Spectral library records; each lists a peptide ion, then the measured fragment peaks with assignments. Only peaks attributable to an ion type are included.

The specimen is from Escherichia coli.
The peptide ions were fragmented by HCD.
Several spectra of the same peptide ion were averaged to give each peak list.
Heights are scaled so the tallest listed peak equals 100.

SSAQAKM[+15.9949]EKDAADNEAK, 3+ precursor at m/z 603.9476
101.071,23 imm. Q
102.055,28 imm. E
129.102,100 y1-H2O
130.086,32 y1-NH3
147.077,72 a2
147.113,52 y1
157.061,40 b2-H2O
159.077,13 int. SA
175.072,68 b2
200.139,20 y2-H2O
218.150,87 y2
228.098,61 b3-H2O
445.205,18 b5
461.234,35 y4
545.925,37 y15^3
546.259,44 y15^3 13C
546.750,20 b10^2
574.936,31 y16^3
582.614,58 precursor-CH4SO^3
597.943,36 precursor-H2O^3
647.299,36 y6
675.304,30 b13^2
683.318,27 y12^2
686.836,28 y13-CH4SO^2
718.335,51 y7
718.838,74 y13^2
773.859,19 y14-H2O^2
774.354,38 y14-NH3^2
782.862,31 y14^2
786.384,32 y15-CH4SO^2
818.382,57 y15^2
833.361,79 y8
Est. probability: 99%

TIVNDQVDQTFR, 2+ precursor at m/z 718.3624
101.071,8 imm. Q
120.081,7 imm. F
175.119,10 y1
187.144,100 a2
197.128,14 b2-H2O
215.139,63 b2
296.197,2 b3-H2O
314.207,3 b3
322.187,4 y2
329.145,6 int. VND
358.135,3 int. NDQ
423.235,5 y3
534.265,1 y4-NH3
551.293,14 y4
666.319,19 y5
765.387,15 y6
876.425,2 y7-NH3
893.446,13 y7
1008.478,8 y8
1105.490,4 y9-NH3
1122.516,28 y9
1204.559,2 y10-NH3
1221.583,23 y10
Est. probability: 99%